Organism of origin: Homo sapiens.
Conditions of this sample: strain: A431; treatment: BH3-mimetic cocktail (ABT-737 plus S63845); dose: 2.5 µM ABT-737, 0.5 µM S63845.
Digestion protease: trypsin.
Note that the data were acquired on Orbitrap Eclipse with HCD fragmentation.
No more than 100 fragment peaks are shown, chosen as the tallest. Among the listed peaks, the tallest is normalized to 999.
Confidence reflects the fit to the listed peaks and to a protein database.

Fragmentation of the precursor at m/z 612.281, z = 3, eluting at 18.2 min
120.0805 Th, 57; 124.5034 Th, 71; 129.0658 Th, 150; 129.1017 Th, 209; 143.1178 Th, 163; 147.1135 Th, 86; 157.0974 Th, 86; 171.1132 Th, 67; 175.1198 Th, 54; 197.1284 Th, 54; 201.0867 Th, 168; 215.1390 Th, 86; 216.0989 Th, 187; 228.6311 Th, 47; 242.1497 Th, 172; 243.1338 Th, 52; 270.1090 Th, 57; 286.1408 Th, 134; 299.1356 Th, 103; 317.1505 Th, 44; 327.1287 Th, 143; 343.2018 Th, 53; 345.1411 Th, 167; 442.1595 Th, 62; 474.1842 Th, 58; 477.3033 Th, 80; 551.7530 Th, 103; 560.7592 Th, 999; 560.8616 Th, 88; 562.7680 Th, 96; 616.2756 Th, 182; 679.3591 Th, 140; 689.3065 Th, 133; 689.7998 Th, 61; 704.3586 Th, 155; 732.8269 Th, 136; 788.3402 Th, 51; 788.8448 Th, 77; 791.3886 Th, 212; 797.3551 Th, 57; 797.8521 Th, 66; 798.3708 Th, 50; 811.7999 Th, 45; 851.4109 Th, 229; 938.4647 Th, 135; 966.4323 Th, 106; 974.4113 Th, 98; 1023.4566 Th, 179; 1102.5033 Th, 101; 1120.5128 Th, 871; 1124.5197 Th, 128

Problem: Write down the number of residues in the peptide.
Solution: Length: 19 residues.

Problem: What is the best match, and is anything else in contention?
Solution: AGLESGAEPGDGDSDTTKK, 99%

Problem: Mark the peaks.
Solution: y11++ 560.7592; y11+ 1120.5128; y8+ 851.4109; y1-H2O+ 129.1017; SGA internal 216.0989; y12-H2O++ 616.2756; y10+ 1023.4566; b3+ 242.1497; AE internal 201.0867; ESGA internal 345.1411; GL-CO internal 143.1178; b2+ 129.0658; PGDG internal 327.1287; y6+ 679.3591; y15++ 732.8269; y14++ 689.3065; y9+ 966.4323; y11-H2O++ 551.7530; y11-H2O+ 1102.5033; LE-CO internal 215.1390; y1+ 147.1135; y4+ 477.3033; y16-H2O++ iso1 788.8448; GL internal 171.1132; y16++ iso1 797.8521; PGDGD internal 442.1595; PGD internal 270.1090; y16++ 797.3551; LE internal 243.1338; y16-H2O++ 788.3402

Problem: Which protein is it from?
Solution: H/ACA ribonucleoprotein complex subunit DKC1 (DKC1, O60832), residues 481 to 499.

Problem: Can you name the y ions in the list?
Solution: y1, y4, y6, y8, y9, y10, y11, y14, y15 and y16.

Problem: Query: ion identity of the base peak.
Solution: m/z 560.7592 is identified as y11++, representing the last 11 residues (PGDGDSDTTKK), charge 2+.